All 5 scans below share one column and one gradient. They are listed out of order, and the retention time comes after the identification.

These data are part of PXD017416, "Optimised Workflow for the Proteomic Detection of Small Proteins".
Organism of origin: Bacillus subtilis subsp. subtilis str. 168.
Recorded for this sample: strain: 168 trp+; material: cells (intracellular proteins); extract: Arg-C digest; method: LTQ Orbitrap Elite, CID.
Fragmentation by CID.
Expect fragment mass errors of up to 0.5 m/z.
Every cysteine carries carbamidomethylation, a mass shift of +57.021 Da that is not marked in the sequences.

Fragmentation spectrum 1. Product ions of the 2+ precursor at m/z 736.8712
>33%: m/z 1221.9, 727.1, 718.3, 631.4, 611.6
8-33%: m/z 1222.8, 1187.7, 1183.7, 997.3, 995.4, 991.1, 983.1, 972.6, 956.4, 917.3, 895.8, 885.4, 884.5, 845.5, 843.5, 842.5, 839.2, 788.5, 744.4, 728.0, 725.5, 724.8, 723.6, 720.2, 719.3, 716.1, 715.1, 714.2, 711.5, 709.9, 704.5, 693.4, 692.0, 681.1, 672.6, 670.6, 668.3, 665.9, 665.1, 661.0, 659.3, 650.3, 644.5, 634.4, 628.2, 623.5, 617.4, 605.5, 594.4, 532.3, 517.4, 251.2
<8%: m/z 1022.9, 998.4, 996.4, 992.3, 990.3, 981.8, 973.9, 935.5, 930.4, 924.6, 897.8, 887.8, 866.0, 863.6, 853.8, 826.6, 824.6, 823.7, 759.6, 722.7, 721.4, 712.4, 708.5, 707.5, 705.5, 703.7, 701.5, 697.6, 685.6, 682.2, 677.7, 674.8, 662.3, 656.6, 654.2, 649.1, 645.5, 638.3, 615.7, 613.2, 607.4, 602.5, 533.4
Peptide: GVESQEVLNQVDR [confident]
Annotated peaks:
ion	m/z
y4	517.4
y10++	594.4
y5	631.4
y6	744.4
b8-H2O	824.6
b8	842.5
y7	843.5
b9	956.4
y8	972.6
b11	1183.7
y10	1187.7
Eluted at 28.5 min

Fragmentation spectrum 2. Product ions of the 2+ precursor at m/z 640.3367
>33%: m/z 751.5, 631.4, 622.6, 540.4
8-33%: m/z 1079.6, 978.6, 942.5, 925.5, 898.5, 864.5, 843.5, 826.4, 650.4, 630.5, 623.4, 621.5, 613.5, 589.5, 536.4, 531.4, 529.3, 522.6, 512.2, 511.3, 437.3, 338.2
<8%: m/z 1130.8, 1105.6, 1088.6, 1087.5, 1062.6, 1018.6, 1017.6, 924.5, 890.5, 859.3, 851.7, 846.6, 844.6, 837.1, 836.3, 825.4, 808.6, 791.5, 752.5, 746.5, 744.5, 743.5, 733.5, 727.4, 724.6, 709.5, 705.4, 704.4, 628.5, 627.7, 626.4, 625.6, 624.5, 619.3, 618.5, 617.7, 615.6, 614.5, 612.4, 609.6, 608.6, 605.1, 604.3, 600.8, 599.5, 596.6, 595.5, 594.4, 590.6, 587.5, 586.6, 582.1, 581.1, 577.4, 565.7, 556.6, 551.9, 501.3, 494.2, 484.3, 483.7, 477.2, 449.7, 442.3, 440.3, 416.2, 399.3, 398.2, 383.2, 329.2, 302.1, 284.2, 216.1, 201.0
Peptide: AETNLTNVVYR [confident]
Annotated peaks:
ion	m/z
b2	201.0
b3-H2O	284.2
b3	302.1
y2	338.2
b4-H2O	398.2
b4-NH3	399.3
b4	416.2
y3	437.3
a5	501.3
b5-H2O	511.3
b5	529.3
y9-H2O++	531.4
y4	536.4
y9++	540.4
b6-H2O	612.4
precursor-H2O++	631.4
y5	650.4
b7-NH3	727.4
b7	744.5
y6	751.5
y6 isotope	752.5
b8-H2O	825.4
b8-NH3	826.4
b8	843.5
b8 isotope	844.6
y7-H2O	846.6
y7	864.5
b9-H2O	924.5
b9-NH3	925.5
b9	942.5
y8	978.6
y9	1079.6
b10-H2O	1087.5
b10	1105.6
Eluted at 28.2 min

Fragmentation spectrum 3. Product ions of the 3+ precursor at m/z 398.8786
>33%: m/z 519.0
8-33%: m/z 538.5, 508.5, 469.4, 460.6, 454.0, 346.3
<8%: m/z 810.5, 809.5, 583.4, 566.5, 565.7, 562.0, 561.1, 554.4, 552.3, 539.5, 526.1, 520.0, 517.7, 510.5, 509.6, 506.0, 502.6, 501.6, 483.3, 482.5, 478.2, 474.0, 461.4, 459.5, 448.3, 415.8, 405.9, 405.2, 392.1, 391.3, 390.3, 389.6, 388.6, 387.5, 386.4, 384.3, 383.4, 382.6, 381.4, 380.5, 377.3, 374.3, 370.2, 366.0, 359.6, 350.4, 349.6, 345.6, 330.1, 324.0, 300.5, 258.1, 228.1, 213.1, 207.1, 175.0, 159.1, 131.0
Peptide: SAVQPETVAHR [confident]
Annotated peaks:
ion	m/z
b2	159.1
b3	258.1
y9+++	346.3
y3	383.4
y3 isotope	384.3
b4	386.4
y7++	405.2
y8-H2O++	460.6
y8++	469.4
y9++	519.0
y10++	554.4
y5	583.4
y7	809.5
y7 isotope	810.5
Eluted at 12.0 min

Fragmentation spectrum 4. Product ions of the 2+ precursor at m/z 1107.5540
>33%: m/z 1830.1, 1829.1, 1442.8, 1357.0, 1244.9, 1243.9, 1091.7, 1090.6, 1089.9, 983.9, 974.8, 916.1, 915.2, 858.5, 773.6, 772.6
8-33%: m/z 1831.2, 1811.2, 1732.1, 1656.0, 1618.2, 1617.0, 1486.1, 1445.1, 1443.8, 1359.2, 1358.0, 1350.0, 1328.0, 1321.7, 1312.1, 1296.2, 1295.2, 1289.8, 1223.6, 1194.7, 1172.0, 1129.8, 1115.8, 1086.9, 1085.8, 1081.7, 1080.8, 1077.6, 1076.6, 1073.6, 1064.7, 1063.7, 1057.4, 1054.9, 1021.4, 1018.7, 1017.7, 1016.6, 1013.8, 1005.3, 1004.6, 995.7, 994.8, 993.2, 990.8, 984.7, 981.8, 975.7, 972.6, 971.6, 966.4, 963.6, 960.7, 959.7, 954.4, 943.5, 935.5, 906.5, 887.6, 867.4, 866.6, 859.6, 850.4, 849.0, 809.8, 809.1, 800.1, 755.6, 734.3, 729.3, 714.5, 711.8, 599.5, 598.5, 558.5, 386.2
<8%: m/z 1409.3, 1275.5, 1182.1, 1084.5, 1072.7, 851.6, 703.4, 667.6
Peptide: TFHPDMEIKVEDNVLTVAR [confident]
Annotated peaks:
ion	m/z
y10++	558.5
b5	598.5
y7-NH3	755.6
y7	772.6
y7 isotope	773.6
y14++	809.1
b7	858.5
b7 isotope	859.6
y15++	866.6
y8	887.6
y16++	915.2
a8	943.5
b8	971.6
b8 isotope	972.6
y17-H2O++	974.8
y17++	983.9
y9	1016.6
y9 isotope	1017.7
y18++	1057.4
y10	1115.8
y11	1243.9
y11 isotope	1244.9
y12	1357.0
y12 isotope	1358.0
b12	1442.8
b12 isotope	1443.8
y13	1486.1
y14	1617.0
b14	1656.0
y15	1732.1
y16	1829.1
y16 isotope	1830.1
Eluted at 41.6 min

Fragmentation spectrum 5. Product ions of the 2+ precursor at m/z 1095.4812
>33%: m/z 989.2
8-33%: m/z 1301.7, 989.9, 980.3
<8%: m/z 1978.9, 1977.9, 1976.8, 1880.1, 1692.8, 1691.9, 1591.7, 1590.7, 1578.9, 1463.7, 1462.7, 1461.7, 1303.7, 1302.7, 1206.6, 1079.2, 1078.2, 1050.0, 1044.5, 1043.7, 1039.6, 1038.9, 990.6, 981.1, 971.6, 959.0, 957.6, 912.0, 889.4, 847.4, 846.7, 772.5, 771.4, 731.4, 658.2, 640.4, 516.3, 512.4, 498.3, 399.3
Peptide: NVPGMTECPSCGEMKLSHR [confident]
Annotated peaks:
ion	m/z
y3	399.3
y4	512.4
y5	640.4
y6	771.4
y6 isotope	772.5
y14++	846.7
b8	889.4
y8	957.6
y17-H2O++	980.3
y17++	989.2
y18++	1038.9
y11	1301.7
y11 isotope	1302.7
y12	1461.7
y12 isotope	1462.7
Eluted at 21.7 min